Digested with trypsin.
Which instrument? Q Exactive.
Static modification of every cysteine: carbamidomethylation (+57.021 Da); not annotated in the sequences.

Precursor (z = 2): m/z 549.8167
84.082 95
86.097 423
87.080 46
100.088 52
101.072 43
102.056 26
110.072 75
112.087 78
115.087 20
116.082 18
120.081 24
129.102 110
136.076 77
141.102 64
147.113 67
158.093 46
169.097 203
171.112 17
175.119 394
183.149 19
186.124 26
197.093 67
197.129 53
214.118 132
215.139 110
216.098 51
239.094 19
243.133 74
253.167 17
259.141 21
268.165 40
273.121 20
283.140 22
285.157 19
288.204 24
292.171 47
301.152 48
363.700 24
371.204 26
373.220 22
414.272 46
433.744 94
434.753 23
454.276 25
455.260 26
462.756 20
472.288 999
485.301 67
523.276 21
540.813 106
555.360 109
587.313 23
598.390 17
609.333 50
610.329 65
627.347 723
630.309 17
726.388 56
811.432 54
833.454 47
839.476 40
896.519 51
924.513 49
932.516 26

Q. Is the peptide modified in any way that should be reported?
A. Nope.

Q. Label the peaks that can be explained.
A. 86.10 = imm(L/I); 102.06 = a(1)+; 112.09 = imm(R-NH3); 158.09 = y(1)-NH3+; 175.12 = y(1)+; 215.14 = a(2)+; 243.13 = b(2)+; 285.16 = y(5)-H2O++; 288.20 = y(2)+; 363.70 = y(6)-NH3++; 454.28 = y(4)-H2O+; 455.26 = y(4)-NH3+; 462.76 = b(8)++; 472.29 = y(4)+; 485.30 = y(8)++; 540.81 = parent-H2O++; 587.31 = y(5)+; 609.33 = b(5)-H2O+; 610.33 = b(5)-NH3+; 627.35 = b(5)+; 726.39 = y(6)-NH3+; 811.43 = b(7)+; 839.48 = y(7)-NH3+; 896.52 = a(8)+; 924.51 = b(8)+

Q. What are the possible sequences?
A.
- ELIRDPSIR, 99%

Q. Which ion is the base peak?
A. The peak at m/z 472.288 is the ion y(4)+, which here means the last 4 residues (PSIR), charge 1+.

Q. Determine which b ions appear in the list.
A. b2, b5, b7 and b8.

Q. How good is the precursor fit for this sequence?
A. m/z calculated: 549.8169. Resulting error: -0.4 ppm.

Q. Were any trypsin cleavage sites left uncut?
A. 1 skipped, after R4.